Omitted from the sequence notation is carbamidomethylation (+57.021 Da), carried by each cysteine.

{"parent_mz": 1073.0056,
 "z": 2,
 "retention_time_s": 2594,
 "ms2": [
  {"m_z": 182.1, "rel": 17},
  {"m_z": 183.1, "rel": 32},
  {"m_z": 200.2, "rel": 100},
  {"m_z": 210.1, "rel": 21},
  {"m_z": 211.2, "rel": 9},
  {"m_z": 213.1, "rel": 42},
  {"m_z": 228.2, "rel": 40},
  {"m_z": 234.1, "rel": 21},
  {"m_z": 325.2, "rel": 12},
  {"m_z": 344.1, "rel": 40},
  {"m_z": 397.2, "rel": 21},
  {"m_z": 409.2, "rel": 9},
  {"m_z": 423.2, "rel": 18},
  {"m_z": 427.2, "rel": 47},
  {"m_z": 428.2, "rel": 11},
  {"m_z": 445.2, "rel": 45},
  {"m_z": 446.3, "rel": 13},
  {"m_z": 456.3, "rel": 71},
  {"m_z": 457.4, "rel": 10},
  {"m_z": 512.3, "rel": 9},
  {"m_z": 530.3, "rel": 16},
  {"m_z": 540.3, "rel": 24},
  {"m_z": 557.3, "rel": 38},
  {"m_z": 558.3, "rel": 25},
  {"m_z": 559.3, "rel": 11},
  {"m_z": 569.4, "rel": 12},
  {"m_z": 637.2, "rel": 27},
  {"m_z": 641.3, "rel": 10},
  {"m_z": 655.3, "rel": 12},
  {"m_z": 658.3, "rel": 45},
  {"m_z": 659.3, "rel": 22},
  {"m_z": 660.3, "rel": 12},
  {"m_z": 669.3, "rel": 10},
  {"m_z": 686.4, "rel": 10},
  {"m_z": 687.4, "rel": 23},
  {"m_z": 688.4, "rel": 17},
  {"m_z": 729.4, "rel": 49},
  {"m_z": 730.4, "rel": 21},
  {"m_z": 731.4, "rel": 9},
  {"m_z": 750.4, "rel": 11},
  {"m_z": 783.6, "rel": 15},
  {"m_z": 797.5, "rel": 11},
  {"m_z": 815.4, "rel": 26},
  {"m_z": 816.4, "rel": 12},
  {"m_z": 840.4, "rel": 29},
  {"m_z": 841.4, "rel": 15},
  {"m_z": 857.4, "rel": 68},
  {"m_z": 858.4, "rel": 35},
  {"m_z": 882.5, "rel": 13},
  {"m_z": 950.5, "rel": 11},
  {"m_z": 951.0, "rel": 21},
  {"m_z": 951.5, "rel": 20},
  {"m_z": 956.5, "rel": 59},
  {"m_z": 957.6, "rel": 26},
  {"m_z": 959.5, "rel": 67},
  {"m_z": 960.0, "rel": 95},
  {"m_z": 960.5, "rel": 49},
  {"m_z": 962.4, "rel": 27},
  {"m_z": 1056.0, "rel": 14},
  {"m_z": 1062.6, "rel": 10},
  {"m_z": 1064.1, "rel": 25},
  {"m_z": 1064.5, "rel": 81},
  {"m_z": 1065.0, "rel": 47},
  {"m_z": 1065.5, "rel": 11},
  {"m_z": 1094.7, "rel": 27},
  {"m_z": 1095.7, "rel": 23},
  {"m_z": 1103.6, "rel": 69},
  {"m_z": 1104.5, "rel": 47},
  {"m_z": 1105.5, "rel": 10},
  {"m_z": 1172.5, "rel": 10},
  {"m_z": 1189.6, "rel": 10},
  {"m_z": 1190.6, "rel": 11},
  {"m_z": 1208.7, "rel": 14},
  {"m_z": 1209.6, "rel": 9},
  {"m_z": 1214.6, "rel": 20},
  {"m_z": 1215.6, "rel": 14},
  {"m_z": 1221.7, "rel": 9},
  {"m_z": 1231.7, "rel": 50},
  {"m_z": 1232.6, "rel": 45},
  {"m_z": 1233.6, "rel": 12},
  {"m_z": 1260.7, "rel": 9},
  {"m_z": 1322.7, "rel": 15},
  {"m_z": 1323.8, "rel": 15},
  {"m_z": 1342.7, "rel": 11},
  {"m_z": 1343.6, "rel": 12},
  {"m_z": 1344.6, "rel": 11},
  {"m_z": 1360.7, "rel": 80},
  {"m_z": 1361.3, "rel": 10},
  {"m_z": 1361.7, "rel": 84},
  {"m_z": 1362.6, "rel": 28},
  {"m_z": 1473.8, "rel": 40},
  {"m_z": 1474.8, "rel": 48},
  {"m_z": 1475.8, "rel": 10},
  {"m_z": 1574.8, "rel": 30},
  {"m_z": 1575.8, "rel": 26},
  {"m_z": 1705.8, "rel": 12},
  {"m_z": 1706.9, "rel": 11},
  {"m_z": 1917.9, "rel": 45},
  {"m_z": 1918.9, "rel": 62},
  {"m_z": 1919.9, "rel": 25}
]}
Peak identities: 234.1 -> y2 | 397.2 -> y3 | 557.3 -> y4 | 658.3 -> y5 | 729.4 -> y6 | 857.4 -> y7 | 956.5 -> y8 | 1103.6 -> y9 | 1231.7 -> y10 | 1360.7 -> y11 | 1473.8 -> y12 | 1574.8 -> y13 | 1705.8 -> y14 | 1917.9 -> y16 | 959.5 -> y16²⁺ | 228.2 -> b2 | 325.2 -> b3 | 1189.6 -> b10 | 540.3 -> y4-NH3 | 840.4 -> y7-NH3 | 1214.6 -> y10-NH3 | 1342.7 -> y11-H2O | 1343.6 -> y11-NH3 | 210.1 -> b2-H2O | 423.2 -> b4-NH3 | 655.3 -> b6-NH3 | 1172.5 -> b10-NH3 | 200.2 -> a2 | 1260.7 -> a11 | 1064.1 -> precursor-H2O²⁺ | 659.3 -> y5 M+1 | 730.4 -> y6 M+1 | 841.4 -> y7-NH3 M+1 | 858.4 -> y7 M+1 | 957.6 -> y8 M+1 | 1104.5 -> y9 M+1 | 1215.6 -> y10-NH3 M+1 | 1232.6 -> y10 M+1 | 1344.6 -> y11-NH3 M+1 | 1575.8 -> y13 M+1 | 1706.9 -> y14 M+1 | 1918.9 -> y16 M+1
Match: QVPDMTIEQFVQATCYSK
Match confidence: 99%
Other contenders: none in contention
Modified residues: only the fixed ones; Chemical formula: C93H145N23O31S2; Theoretical neutral mass: 2143.9918 Da; Mass error: +2.2 ppm; Bonds covered: 15 of 17; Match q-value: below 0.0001; Protein match: Small ribosomal subunit protein eS1 (rps3ae, A9A4V4); Location: 148-165; Taxon: Nitrosopumilus maritimus; Precursor neutral mass: 2143.997 Da; Residues whose order the peaks leave open: Q1-V2, S17-K18

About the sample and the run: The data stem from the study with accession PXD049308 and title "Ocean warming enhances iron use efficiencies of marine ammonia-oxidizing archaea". Sample origin: Nitrosopumilus maritimus SCM1. Sample conditions: strain: SCM1; material: whole cells; medium: trace metal clean medium with 1 mM ammonia. Digestion of the proteins employed trypsin. Spectra were acquired on Orbitrap Fusion. Fragment m/z values are accurate only to about 0.5.